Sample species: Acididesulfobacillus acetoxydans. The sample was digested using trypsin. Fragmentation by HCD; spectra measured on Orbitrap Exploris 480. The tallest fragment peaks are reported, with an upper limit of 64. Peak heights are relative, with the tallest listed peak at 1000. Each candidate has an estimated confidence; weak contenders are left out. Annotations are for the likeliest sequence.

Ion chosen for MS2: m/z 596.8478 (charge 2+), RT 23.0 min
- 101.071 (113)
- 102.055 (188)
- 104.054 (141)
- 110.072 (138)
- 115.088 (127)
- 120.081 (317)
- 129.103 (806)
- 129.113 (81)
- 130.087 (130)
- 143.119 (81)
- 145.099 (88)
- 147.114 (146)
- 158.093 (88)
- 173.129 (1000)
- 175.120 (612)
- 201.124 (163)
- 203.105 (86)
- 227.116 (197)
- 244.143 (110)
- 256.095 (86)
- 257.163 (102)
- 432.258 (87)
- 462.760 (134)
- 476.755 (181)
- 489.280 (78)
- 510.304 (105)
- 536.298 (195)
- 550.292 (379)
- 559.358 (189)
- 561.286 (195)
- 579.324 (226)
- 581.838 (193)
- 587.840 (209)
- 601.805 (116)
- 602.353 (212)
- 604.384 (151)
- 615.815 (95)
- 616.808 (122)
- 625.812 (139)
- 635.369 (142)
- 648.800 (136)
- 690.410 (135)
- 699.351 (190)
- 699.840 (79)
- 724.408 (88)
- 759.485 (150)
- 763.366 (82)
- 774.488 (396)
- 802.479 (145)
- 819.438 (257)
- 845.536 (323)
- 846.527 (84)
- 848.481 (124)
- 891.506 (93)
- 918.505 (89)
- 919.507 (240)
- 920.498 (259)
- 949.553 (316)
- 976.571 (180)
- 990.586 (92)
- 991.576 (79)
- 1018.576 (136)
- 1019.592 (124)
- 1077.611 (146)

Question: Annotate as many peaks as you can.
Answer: 175.120 = y1 +R, 432.258 = y4 +SAV, 489.280 = y5 +G, 602.353 = y6 +L, 802.479 = y8 +SI, 949.553 = y9 +F, 244.143 = b2 +SR, 919.507 = b9, 1018.576 = b10 +V, 158.093 = y1-NH3, 257.163 = y2-NH3, 227.116 = b2-NH3, 891.506 = a9, 587.840 = precursor-H2O++, 120.081 = imm(F), 129.113 = imm(R)

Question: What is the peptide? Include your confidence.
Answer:
* SRFSILGSAVR	near certain

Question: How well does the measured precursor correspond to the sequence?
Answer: Calculated m/z 596.8435 implies an error of +7.2 ppm.

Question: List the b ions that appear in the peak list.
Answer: b2, b9 and b10.